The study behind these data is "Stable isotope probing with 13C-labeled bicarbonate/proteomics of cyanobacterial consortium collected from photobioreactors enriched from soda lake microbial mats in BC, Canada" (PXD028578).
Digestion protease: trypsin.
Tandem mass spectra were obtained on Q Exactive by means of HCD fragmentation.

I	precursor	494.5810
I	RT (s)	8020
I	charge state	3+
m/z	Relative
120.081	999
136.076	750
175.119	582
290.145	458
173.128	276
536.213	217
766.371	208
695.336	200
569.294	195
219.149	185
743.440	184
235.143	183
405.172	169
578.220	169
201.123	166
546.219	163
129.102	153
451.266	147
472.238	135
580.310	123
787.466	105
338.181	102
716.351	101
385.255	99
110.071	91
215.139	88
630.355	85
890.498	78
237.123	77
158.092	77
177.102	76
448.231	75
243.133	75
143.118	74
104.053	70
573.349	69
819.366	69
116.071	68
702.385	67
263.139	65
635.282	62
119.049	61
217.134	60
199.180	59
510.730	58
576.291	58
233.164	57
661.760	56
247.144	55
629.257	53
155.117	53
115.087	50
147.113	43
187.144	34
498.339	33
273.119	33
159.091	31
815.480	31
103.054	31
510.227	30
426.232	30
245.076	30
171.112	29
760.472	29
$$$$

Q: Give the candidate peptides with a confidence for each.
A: DKIDPFADELYR
Probability correct: 99%
Runners-up: none close

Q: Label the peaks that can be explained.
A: 120.08 (F immonium), 136.08 (Y immonium), 158.09 (y1-NH3), 175.12 (y1), 215.14 (int(EL-CO)), 243.13 (int(EL)), 245.08 (int(DE)), 338.18 (y2), 451.27 (y3), 472.24 (b4), 569.29 (b5), 580.31 (y4), 695.34 (y5), 716.35 (b6), 766.37 (y6)

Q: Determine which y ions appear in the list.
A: y1, y2, y3, y4, y5 and y6.

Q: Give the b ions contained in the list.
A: b4, b5 and b6.

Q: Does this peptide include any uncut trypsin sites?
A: 1 skipped, after K2.